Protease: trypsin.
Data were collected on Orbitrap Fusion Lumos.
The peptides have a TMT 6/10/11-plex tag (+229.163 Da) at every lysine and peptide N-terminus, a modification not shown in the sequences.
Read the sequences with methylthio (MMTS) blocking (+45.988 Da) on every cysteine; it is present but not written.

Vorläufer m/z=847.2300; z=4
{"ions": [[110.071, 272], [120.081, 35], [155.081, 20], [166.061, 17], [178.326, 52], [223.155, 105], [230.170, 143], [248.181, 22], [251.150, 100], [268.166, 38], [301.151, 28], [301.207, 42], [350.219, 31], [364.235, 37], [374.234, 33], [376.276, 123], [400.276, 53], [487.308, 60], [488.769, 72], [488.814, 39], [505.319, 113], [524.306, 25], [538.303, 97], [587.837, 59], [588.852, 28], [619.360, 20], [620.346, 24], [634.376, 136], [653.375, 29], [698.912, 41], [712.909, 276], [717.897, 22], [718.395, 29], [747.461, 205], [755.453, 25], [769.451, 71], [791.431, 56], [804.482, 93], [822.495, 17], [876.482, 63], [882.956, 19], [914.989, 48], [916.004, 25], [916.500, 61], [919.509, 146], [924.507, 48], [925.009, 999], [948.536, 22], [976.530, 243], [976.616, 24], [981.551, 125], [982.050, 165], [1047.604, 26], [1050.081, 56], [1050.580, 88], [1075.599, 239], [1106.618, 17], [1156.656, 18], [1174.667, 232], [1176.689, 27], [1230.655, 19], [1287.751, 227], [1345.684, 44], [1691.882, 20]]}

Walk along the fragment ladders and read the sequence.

Neutral mass 3384.891 Da (precursor m/z 847.2300, 4+).

Start at 19.018 (water plus a proton) and follow the y series from the C-terminus:
y1 376.276: +357.258 = K(+229.16)
y2 505.319: +129.043 = E
y3 619.360: +114.041 = N
y4 976.616: +357.256 = K(+229.16)
y6 1176.689: +200.073 = possibly A + E (order not shown)
From: last y ion; to: whole peptide (MH+); difference: 2209.21 = an unresolved gap

b-ion series, N-terminus onward, starting at 1.007 (a proton):
b1 301.207: +300.200 = A with the terminal +229.16
b2 400.276: +99.069 = V
b3 487.308: +87.032 = S
b4 634.376: +147.068 = F
b5 747.461: +113.085 = L/I
b6 804.482: +57.021 = G
b7 919.509: +115.027 = a mass that would fit D
b8 976.530: +57.021 = G
b9 1075.599: +99.069 = V
b10 1174.667: +99.068 = V
b11 1287.751: +113.084 = L/I

b 1287.751 plus y 1176.689 differs from the neutral mass plus two protons by 922.47 = an unresolved gap

Sequence with mass gaps: AVSFLG[115.027 Da]GVVL[922.47 Da][200.073 Da]KNEK. Leu and Ile weigh the same, so both are written L.

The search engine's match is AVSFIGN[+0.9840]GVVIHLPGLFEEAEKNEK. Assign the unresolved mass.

- N[+0.9840]: calculated 115.027, observed 115.027
- HLPGLFEE: calculated 922.455, observed 922.47
- AE: calculated 200.080, observed 200.073
Peptide mass: 3384.890 Da (calculated).

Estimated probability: 99%
Ion assignments: 925.009 (y12^2) | 712.909 (b12^2) | 110.071 (immonium H) | 976.530 (b8) | 1075.599 (b9) | 1174.667 (b10) | 1287.751 (b11) | 747.461 (b5) | 982.050 (y13^2 M+1) | 919.509 (b7) | 230.170 (cleaved tag) | 634.376 (b4) | 981.551 (y13^2) | 376.276 (y1) | 505.319 (y2) | 223.155 (internal IH-28) | 251.150 (internal IH) | 804.482 (b6) | 1050.580 (y14^2 M+1) | 769.451 (b13^2) | 876.482 (y11^2) | 916.500 (y12-17^2) | 487.308 (b3) | 1050.081 (y14^2) | 791.431 (y9^2) | 400.276 (b2) | 301.207 (b1) | 488.814 (y4^2) | 268.166 (internal LPG) | 364.235 (internal IHL) | 120.081 (immonium F) | 350.219 (internal VIH) | 653.375 (y7^2) | 718.395 (y8^2 M+1) | 588.852 (y6^2) | 1176.689 (y6) | 1047.604 (a9) | 916.004 (y12-18^2) | 976.616 (y4) | 717.897 (y8^2) | 948.536 (a8) | 619.360 (y3) | 155.081 (internal PG) | 1156.656 (b10-18) | 1106.618 (y15^2)